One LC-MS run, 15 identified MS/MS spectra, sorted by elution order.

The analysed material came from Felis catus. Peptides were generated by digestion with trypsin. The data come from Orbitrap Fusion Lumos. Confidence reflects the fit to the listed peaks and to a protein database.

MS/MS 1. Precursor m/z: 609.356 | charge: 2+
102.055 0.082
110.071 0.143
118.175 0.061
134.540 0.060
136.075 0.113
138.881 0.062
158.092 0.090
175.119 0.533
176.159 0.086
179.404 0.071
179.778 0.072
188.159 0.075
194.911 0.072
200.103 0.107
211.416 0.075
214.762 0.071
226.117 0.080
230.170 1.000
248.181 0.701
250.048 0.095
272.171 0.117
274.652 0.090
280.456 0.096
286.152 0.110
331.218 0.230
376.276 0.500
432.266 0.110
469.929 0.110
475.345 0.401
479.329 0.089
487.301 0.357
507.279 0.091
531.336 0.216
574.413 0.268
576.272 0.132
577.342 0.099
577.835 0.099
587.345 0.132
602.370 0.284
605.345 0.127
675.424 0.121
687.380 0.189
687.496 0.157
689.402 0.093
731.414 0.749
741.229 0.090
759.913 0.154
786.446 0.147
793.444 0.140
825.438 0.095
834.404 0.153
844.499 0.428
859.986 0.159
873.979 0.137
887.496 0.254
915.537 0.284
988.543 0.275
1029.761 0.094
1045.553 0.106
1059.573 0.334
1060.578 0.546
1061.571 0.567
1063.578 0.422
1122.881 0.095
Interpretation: (tmt)-TTVAELAQR [99%]
Monoisotopic mass: 1216.6978 Da | From protein: Plectin (PYGM, A0ABI7VTX6) | Position in protein: 3063-3071
Annotation: 102.055 = imm E | 158.092 = y1-NH3 | 175.119 = y1 | 230.170 = cleaved tag | 286.152 = y2-NH3 | 331.218 = b1 | 432.266 = b2 | 487.301 = y4 | 531.336 = b3 | 602.370 = b4 | 687.380 = y6 | 731.414 = b5 | 786.446 = y7 | 844.499 = b6 | 887.496 = y8 | 915.537 = b7

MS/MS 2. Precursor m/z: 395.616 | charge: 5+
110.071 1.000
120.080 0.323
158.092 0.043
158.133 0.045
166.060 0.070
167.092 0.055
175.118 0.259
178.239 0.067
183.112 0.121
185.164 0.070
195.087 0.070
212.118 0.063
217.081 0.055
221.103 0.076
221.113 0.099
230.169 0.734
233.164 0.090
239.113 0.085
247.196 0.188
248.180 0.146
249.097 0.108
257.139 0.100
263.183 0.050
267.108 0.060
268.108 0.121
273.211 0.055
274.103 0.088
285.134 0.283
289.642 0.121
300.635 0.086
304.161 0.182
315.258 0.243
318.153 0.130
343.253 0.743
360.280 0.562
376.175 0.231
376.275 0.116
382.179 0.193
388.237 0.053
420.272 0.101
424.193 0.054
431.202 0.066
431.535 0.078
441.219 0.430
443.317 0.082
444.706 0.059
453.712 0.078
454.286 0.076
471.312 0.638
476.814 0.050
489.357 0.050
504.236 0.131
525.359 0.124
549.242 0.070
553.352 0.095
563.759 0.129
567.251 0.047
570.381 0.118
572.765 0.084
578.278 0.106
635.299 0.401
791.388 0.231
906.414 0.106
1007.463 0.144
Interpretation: (tmt)-LQVLFHTDGVGHHER [99%]
Monoisotopic mass: 1973.0434 Da | From protein: Cubilin (CUBN, A0ABI7YTC7) | Position in protein: 1363-1377
Annotation: 110.071 = imm H | 120.080 = imm F | 158.092 = y1-NH3 | 167.092 = int. GH-CO | 175.118 = y1 | 195.087 = int. GH | 217.081 = int. TD | 221.103 = int. HT-H2O | 221.113 = y3^2 | 230.169 = cleaved tag | 239.113 = int. HT | 249.097 = int. HE-H2O | 257.139 = int. FH-CO | 267.108 = int. HE | 274.103 = int. TDG | 285.134 = int. FH | 289.642 = y4^2 | 304.161 = y2 | 315.258 = a1 | 318.153 = y5^2 | 343.253 = b1 | 382.179 = y10^3 | 424.193 = y3-NH3 | 431.202 = y11^3 | 431.535 = y11^3 isotope | 441.219 = y3 | 443.317 = a2 | 444.706 = y8-H2O^2 | 453.712 = y8^2 | 454.286 = b2-NH3 | 471.312 = b2 | 504.236 = y9^2 | 553.352 = b3-NH3 | 563.759 = y10-H2O^2 | 570.381 = b3 | 572.765 = y10^2 | 578.278 = y4 | 635.299 = y5 | 791.388 = y7 | 906.414 = y8 | 1007.463 = y9

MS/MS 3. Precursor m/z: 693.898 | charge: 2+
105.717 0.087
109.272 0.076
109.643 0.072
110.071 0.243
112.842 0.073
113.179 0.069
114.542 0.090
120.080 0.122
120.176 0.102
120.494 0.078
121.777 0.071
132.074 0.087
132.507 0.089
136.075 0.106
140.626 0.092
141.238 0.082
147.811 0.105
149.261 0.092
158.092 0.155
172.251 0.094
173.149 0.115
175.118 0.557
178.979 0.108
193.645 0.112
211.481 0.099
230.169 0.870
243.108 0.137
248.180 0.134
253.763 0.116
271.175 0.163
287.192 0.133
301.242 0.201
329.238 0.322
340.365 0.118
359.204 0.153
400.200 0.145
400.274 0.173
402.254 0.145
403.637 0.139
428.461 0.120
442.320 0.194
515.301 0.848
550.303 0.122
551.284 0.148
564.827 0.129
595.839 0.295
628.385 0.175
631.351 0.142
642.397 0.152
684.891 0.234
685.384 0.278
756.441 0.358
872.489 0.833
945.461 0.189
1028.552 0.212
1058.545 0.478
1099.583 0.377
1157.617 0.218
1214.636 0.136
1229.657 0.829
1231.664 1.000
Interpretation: (tmt)-GLDLQTGNALR [99%]
Monoisotopic mass: 1385.7830 Da | From protein: B3/B4 tRNA-binding domain-containing protein (LRRC47, A0ABI8AMI9) | Position in protein: 345-355
Annotation: 158.092 = y1-NH3 | 175.118 = y1 | 230.169 = cleaved tag | 243.108 = int. GNA | 271.175 = y2-NH3 | 287.192 = b1 | 400.274 = b2 | 515.301 = b3 | 628.385 = b4 | 631.351 = y6 | 684.891 = parent-H2O^2 | 685.384 = parent-NH3^2 | 756.441 = b5 | 872.489 = y8 | 1028.552 = b8 | 1099.583 = b9

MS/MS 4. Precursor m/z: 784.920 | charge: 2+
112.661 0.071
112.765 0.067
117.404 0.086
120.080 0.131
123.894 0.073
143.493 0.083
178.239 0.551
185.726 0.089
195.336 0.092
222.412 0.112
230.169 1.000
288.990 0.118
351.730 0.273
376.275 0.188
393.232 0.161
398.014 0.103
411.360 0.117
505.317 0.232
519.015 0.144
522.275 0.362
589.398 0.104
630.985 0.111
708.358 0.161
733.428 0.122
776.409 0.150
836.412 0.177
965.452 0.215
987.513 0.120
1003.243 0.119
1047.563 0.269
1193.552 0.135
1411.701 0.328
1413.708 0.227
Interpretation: (tmt)-YEWQEVEK(tmt) [99%]
Monoisotopic mass: 1567.8288 Da | From protein: Cyclin-dependent kinase inhibitor 1B (CDKN1B, O19001) | Position in protein: 74-81
Annotation: 230.169 = cleaved tag | 376.275 = y1 | 393.232 = b1 | 505.317 = y2 | 522.275 = b2 | 708.358 = b3 | 733.428 = y4 | 776.409 = parent-NH3^2 | 836.412 = b4 | 965.452 = b5 | 1047.563 = y6

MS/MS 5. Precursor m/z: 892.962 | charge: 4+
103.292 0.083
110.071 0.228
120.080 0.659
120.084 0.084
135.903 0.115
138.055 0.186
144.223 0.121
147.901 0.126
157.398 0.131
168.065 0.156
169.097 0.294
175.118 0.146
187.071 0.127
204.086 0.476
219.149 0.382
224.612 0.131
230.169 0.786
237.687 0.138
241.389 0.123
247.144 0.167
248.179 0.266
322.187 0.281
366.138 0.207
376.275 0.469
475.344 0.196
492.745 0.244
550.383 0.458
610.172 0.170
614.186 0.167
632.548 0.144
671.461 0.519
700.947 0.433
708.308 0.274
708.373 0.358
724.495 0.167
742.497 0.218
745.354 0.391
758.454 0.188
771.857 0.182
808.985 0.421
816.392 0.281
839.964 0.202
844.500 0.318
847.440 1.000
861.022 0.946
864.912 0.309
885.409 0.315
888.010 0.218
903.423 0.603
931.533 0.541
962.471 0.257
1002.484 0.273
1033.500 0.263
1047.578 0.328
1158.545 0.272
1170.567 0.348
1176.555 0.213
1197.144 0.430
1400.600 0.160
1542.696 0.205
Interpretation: (tmt)-AEEGEASVSSPAMTMSSATDSVDK(tmt)APVVK(tmt) [99%]
Monoisotopic mass: 3567.8257 Da | From protein: Putative monooxygenase p33MONOX (KIAA1191, A0ABI7ZMU5) | Position in protein: 70-98
Annotation: 230.169 = cleaved tag | 376.275 = y1 | 475.344 = y2 | 550.383 = y6^2 | 671.461 = y4 | 700.947 = y9^2 | 742.497 = y5 | 745.354 = b5 | 758.454 = y10^2 | 808.985 = y11^2 | 816.392 = b6 | 844.500 = y12^2 | 885.409 = b7-H2O | 888.010 = y13^2 | 903.423 = b7 | 931.533 = y14^2 | 1002.484 = b8 | 1047.578 = y16^2 | 1158.545 = b10-H2O | 1176.555 = b10 | 1197.144 = y19^2

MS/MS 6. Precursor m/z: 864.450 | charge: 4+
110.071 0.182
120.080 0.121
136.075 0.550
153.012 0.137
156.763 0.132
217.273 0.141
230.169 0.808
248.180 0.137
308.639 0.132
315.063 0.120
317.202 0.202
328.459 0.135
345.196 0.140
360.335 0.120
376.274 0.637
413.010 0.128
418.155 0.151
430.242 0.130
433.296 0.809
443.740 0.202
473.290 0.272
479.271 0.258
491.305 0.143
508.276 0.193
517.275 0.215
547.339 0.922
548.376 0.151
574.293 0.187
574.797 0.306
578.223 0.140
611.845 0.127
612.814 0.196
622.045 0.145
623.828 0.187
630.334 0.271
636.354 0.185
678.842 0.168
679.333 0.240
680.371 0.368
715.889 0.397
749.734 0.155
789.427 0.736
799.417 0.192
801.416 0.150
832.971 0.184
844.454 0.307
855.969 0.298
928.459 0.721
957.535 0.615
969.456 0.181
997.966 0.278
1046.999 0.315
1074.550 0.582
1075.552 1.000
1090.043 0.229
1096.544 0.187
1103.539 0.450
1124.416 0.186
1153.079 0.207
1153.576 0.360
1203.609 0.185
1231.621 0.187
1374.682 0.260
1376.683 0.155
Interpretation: (tmt)-SGVYYEPAC(cam)TQTVNHGVLVVGYGNLNGK(tmt) [90%]
Monoisotopic mass: 3453.7757 Da | From protein: Cathepsin S (CTSS, A0ABI7ZVM4) | Position in protein: 276-303
Annotation: 110.071 = imm H | 136.075 = imm Y | 230.169 = cleaved tag | 317.202 = b1 | 376.274 = y1 | 433.296 = y2 | 473.290 = b3 | 547.339 = y3 | 636.354 = b4 | 799.417 = b5 | 928.459 = b6 | 1046.999 = b17^2 | 1096.544 = b8 | 1103.539 = b18^2 | 1153.079 = b19^2 | 1153.576 = b19^2 isotope

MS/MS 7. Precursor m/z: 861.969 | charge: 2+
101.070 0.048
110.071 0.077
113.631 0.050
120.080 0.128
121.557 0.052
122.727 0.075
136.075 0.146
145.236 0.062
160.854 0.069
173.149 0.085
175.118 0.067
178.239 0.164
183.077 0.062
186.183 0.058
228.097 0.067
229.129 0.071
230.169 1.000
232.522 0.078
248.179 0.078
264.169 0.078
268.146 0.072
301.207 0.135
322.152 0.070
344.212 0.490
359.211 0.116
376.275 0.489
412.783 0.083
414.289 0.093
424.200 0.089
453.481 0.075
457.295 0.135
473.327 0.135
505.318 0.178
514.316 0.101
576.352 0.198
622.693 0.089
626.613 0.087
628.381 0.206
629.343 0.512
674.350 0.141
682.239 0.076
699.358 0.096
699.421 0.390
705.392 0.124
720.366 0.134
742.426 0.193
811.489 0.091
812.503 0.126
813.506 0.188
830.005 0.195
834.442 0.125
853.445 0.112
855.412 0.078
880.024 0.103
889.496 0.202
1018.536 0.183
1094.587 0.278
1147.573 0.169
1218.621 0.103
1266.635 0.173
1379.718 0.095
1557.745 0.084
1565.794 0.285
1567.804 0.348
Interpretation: (tmt)-NIGDLFEEAEK(tmt) [99%]
Monoisotopic mass: 1721.9242 Da | From protein: Laminin subunit beta 1 (LAMB1, A0ABI7X5Y1) | Position in protein: 1245-1255
Annotation: 120.080 = imm F | 230.169 = cleaved tag | 344.212 = b1 | 376.275 = y1 | 457.295 = b2 | 505.318 = y2 | 514.316 = b3 | 576.352 = y3 | 629.343 = b4 | 705.392 = y4 | 742.426 = b5 | 834.442 = y5 | 853.445 = parent-NH3^2 | 889.496 = b6 | 1018.536 = b7 | 1094.587 = y7 | 1147.573 = b8 | 1218.621 = b9 | 1266.635 = y9 | 1379.718 = y10

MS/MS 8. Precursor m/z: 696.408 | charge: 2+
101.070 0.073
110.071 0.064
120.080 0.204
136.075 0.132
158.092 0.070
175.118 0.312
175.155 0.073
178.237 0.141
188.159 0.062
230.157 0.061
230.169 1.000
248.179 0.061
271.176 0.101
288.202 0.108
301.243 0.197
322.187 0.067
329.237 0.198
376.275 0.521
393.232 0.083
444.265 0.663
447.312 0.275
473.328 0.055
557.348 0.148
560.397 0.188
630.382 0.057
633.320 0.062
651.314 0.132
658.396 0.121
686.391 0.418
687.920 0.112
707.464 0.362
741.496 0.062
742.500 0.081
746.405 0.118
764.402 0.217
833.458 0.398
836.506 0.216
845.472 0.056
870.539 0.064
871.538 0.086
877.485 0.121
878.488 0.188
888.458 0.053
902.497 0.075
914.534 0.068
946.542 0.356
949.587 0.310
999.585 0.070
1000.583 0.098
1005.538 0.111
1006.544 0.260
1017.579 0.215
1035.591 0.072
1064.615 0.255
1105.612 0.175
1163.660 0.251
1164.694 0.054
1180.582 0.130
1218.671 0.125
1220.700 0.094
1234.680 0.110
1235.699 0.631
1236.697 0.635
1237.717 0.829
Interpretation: (tmt)-GM(ox)SRRLASLR [90%]
Monoisotopic mass: 1390.8030 Da | From protein: Neurofibromin 1 (NF1, A0ABI7YV34) | Position in protein: 1135-1144
Annotation: 158.092 = y1-NH3 | 175.118 = y1 | 230.169 = cleaved tag | 271.176 = y2-NH3 | 288.202 = y2 | 833.458 = b5 | 946.542 = b6 | 1017.579 = b7 | 1105.612 = y9

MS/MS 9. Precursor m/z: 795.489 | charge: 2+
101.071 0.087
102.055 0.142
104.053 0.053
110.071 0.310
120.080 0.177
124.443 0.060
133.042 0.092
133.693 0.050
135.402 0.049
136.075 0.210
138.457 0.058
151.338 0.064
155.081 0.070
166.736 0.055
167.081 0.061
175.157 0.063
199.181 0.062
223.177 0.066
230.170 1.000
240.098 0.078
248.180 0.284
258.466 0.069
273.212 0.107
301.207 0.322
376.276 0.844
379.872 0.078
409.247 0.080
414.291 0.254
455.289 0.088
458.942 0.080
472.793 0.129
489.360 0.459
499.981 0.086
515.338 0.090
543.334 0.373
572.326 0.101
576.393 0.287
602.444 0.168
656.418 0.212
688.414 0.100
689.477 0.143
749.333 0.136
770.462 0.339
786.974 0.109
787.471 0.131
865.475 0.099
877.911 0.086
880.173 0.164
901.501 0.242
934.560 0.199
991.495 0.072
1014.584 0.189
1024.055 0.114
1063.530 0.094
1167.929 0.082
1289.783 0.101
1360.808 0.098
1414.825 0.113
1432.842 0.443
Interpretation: (tmt)-ALELNMISLK(tmt) [99%]
Monoisotopic mass: 1588.9628 Da | From protein: Phosphoserine aminotransferase (PSAT1, A0ABI7Y154) | Position in protein: 324-333
Annotation: 102.055 = imm E | 104.053 = imm M | 230.170 = cleaved tag | 273.212 = a1 | 301.207 = b1 | 376.276 = y1 | 414.291 = b2 | 489.360 = y2 | 515.338 = a3 | 543.334 = b3 | 576.393 = y3 | 656.418 = b4 | 689.477 = y4 | 770.462 = b5 | 786.974 = parent-NH3^2 | 787.471 = parent-NH3^2 isotope | 901.501 = b6 | 934.560 = y6 | 1014.584 = b7

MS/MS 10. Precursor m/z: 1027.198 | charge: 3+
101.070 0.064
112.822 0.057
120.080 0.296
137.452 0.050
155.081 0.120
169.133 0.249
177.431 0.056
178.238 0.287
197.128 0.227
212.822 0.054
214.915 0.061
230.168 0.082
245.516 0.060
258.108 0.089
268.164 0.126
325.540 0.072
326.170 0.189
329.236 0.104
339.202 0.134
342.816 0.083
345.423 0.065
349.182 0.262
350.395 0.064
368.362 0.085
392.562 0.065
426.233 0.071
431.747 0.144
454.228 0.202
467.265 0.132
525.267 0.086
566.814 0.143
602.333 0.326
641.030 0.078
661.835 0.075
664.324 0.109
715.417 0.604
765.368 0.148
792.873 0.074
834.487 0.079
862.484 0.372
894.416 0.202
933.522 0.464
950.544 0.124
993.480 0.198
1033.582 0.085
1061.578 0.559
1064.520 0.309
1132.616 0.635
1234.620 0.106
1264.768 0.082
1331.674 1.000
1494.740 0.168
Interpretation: (tmt)-VSGELFAQAPVEQYPGIAVETVTDSSR [99%]
Monoisotopic mass: 3078.5712 Da | From protein: Adaptin ear-binding coat-associated protein 1 (NECAP1, A0ABI7Y0W4) | Position in protein: 64-90
Annotation: 101.070 = imm Q | 120.080 = imm F | 155.081 = int. PG | 169.133 = int. PV-CO | 197.128 = int. PV | 230.168 = cleaved tag | 258.108 = int. EQ | 268.164 = int. APV | 326.170 = int. PVE | 329.236 = b1 | 339.202 = int. PGIA | 349.182 = y3 | 454.228 = int. PVEQ | 602.333 = b4 | 664.324 = y6 | 715.417 = b5 | 765.368 = y7 | 834.487 = a6 | 862.484 = b6 | 894.416 = y8 | 933.522 = b7 | 993.480 = y9 | 1033.582 = a8 | 1061.578 = b8 | 1064.520 = y10 | 1132.616 = b9 | 1234.620 = y12 | 1331.674 = y13 | 1494.740 = y14

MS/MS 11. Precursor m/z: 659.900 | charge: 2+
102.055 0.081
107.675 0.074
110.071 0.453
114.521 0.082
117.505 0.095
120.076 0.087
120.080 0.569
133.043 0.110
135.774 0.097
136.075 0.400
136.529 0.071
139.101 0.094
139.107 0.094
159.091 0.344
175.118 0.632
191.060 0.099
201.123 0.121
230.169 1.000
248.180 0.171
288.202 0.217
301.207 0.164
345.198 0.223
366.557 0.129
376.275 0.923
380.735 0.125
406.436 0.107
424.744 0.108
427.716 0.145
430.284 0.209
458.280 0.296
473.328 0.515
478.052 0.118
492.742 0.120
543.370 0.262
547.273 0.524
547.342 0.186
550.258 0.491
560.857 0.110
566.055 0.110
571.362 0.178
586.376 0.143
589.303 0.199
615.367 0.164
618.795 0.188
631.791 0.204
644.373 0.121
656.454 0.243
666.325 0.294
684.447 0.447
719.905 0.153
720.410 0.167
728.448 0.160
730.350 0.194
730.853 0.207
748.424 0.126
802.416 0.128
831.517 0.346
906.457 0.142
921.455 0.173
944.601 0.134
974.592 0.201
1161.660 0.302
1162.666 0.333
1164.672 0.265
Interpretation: (tmt)-DLLLFLAER [99%]
Monoisotopic mass: 1317.7859 Da | From protein: Coiled-coil domain-containing protein 22 (CCDC22, A0ABI7W8B4) | Position in protein: 99-107
Annotation: 102.055 = imm E | 120.080 = imm F | 175.118 = y1 | 230.169 = cleaved tag | 345.198 = b1 | 430.284 = a2 | 458.280 = b2 | 543.370 = a3 | 571.362 = b3 | 656.454 = a4 | 684.447 = b4 | 748.424 = y6 | 831.517 = b5 | 944.601 = b6 | 974.592 = y8

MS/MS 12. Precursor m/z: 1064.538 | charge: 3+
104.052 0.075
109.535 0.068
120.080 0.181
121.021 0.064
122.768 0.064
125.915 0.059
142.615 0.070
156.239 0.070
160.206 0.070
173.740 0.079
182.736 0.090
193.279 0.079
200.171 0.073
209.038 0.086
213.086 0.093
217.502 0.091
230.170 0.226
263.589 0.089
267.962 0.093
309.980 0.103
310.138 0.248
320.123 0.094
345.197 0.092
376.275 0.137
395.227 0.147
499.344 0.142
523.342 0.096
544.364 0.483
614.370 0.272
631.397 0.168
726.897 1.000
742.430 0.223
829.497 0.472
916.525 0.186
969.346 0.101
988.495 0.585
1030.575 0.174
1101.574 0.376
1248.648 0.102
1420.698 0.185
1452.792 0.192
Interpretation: (tmt)-LGVDQMDLFGDMSTPPDLNSPTSPAK(tmt) [99%]
Monoisotopic mass: 3190.5932 Da | From protein: PID domain-containing protein (DAB2, A0ABI8A4V7) | Position in protein: 208-233
Annotation: 104.052 = imm M | 120.080 = imm F | 213.086 = int. PD | 230.170 = cleaved tag | 310.138 = int. PPD | 320.123 = int. FGD | 376.275 = y1 | 499.344 = b3 | 544.364 = y3 | 614.370 = b4 | 631.397 = y4 | 726.897 = y12^2 | 742.430 = b5 | 829.497 = y6 | 916.525 = y7 | 988.495 = b7 | 1030.575 = y8 | 1101.574 = b8 | 1248.648 = b9 | 1420.698 = b11 | 1452.792 = y12

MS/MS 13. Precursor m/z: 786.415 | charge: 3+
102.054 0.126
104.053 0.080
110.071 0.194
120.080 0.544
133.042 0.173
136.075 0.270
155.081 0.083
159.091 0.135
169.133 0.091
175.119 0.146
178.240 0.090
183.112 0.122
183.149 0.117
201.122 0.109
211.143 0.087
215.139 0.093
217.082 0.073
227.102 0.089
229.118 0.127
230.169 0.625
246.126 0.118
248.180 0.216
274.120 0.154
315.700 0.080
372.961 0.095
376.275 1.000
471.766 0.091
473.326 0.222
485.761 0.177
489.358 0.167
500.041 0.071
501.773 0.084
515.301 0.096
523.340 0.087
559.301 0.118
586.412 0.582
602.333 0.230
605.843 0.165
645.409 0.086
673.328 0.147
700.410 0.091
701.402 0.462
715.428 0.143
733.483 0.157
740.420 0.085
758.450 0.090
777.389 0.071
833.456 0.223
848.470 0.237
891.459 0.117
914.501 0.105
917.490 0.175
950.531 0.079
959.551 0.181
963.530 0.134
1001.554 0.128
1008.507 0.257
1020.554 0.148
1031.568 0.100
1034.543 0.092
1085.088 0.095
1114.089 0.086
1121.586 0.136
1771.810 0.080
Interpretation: (tmt)-VDSAVFC(cam)LC(cam)LDDFPIK(tmt) [99%]
Monoisotopic mass: 2356.2213 Da | From protein: Carnitine O-palmitoyltransferase 2, mitochondrial (CPT2, A0ABI7ZFI8) | Position in protein: 356-371
Annotation: 120.080 = imm F | 133.042 = imm C(cam) | 230.169 = cleaved tag | 376.275 = y1 | 489.358 = y2 | 586.412 = y3 | 602.333 = b4 | 701.402 = b5 | 733.483 = y4 | 848.470 = b6 | 963.530 = y6 | 1008.507 = b7 | 1121.586 = b8 | 1771.810 = b13

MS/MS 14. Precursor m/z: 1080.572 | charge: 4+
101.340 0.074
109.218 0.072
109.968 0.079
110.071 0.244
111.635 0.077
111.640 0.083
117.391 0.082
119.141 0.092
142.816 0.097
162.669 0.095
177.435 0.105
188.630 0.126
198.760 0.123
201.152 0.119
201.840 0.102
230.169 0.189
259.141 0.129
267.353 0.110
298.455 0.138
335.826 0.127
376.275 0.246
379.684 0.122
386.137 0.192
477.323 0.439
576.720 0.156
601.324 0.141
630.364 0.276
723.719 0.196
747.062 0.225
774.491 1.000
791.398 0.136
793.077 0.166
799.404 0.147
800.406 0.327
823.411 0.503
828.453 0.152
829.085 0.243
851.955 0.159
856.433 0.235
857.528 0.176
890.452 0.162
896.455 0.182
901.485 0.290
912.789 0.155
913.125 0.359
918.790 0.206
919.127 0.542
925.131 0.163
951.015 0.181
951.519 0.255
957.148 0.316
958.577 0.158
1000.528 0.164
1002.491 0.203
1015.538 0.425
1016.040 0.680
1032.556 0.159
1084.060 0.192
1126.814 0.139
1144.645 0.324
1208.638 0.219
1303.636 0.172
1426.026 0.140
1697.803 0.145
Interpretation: (tmt)-TLADAEGDVFRGLQVVEHAC(cam)SVTSLLLGETM(ox)PSITK(tmt) [90%]
Monoisotopic mass: 4318.2595 Da | From protein: methylmalonate-semialdehyde dehydrogenase (CoA acylating) (ALDH6A1, A0ABI8AAA9) | Position in protein: 165-200
Annotation: 110.071 = imm H | 230.169 = cleaved tag | 376.275 = y1 | 477.323 = y2 | 630.364 = b4 | 774.491 = y5 | 829.085 = b21^3 | 851.955 = b14^2 | 857.528 = y6-CH4SO | 901.485 = b15^2 | 951.015 = b16^2 | 951.519 = b16^2 isotope | 958.577 = y7-CH4SO | 1002.491 = b8 | 1015.538 = b17^2 | 1016.040 = b17^2 isotope | 1032.556 = y17-H2O^2 | 1084.060 = b18^2 | 1144.645 = y9-CH4SO | 1208.638 = y9

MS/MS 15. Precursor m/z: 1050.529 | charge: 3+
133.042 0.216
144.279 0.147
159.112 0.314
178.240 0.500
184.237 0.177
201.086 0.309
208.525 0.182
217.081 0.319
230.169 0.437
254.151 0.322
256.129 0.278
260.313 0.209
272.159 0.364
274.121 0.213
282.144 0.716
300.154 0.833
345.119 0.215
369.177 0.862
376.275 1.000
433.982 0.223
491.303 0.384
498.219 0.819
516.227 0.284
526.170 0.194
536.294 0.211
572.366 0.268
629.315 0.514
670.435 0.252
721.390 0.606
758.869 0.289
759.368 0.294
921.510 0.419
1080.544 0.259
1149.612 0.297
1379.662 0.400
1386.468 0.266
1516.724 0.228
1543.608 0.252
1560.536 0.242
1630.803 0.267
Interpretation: (ac)-ASVSELAC(cam)IYSALILHDDEVTVTEDK(tmt) [90%]
Monoisotopic mass: 3148.5689 Da | From protein: Large ribosomal subunit protein P1 (A0ABI7XUW7) | Position in protein: 2-27
Annotation: 133.042 = imm C(cam) | 201.086 = b2 | 217.081 = int. SE | 230.169 = cleaved tag | 272.159 = a3 | 274.121 = int. C(cam)I | 282.144 = b3-H2O | 300.154 = b3 | 369.177 = b4-H2O | 376.275 = y1 | 491.303 = y2 | 498.219 = b5-H2O | 516.227 = b5 | 629.315 = b6 | 721.390 = y4 | 758.869 = y11^2 | 759.368 = y11^2 isotope | 921.510 = y6 | 1080.544 = y17-NH3^2 | 1149.612 = y8 | 1379.662 = y10 | 1516.724 = y11